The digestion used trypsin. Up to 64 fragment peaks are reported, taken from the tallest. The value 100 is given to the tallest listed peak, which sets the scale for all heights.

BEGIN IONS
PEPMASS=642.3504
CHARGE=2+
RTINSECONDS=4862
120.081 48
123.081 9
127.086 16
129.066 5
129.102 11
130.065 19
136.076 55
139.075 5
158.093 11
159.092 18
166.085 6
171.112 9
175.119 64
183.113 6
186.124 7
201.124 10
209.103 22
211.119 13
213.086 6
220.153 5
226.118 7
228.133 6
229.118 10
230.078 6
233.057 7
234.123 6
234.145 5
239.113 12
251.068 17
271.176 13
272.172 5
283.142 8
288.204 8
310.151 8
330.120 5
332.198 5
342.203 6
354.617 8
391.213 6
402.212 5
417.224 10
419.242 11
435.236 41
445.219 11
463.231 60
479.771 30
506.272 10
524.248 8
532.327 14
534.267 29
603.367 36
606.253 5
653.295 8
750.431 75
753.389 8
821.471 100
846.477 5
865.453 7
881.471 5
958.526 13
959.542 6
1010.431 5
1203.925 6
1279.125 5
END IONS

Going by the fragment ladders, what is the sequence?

Precursor at m/z 642.3504 and 2+, hence neutral mass 1282.686 Da.

Here is the y series, read from the C-terminus and starting from water plus a proton (19.018):
y1 175.119: +156.101 = R
y2 288.204: +113.085 = L/I
y3 419.242: +131.038 = M
y4 532.327: +113.085 = L/I
y5 603.367: +71.040 = A
y6 750.431: +147.064 = F
y7 821.471: +71.040 = A
y8 958.526: +137.055 = H
From the end of the y ladder to the whole peptide (MH+): 325.17 = a stretch that the mass alone does not identify

Reading the b ions from the N-terminus, with a proton (1.007) as the start:
b? 463.231: +462.224 = a stretch that the mass alone does not identify
b? 534.267: +71.036 = A
b? 865.453: +331.186 = a stretch that the mass alone does not identify
Step from the last b ion to MH+ less water: 400.23 = a stretch that the mass alone does not identify

Combined: [325.17 Da]HAFALMLR. These steps give only the mass of each gap. L stands for leucine or isoleucine, which have the same mass.

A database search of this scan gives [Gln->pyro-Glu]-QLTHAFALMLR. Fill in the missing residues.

- [Gln->pyro-Glu]-QLT: calculated 325.164, observed 325.17
Total: 1282.686 Da calculated, 1282.686 Da from the precursor.

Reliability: very strong, 99%
Fragment assignments: 821.471: y7, 750.431: y6, 175.119: y1, 463.231: b4, 120.081: imm(F), 435.236: a4, 603.367: y5, 479.771: y8^2, 534.267: b5, 209.103: internal HA, 532.327: y4, 271.176: y2-NH3, 211.119: internal TH-CO, 958.526: y8, 239.113: internal TH, 445.219: b4-H2O, 158.093: y1-NH3, 419.242: y3, 506.272: a5, 310.151: internal THA, 288.204: y2, 865.453: b8, 402.212: y3-NH3, 332.198: internal FAL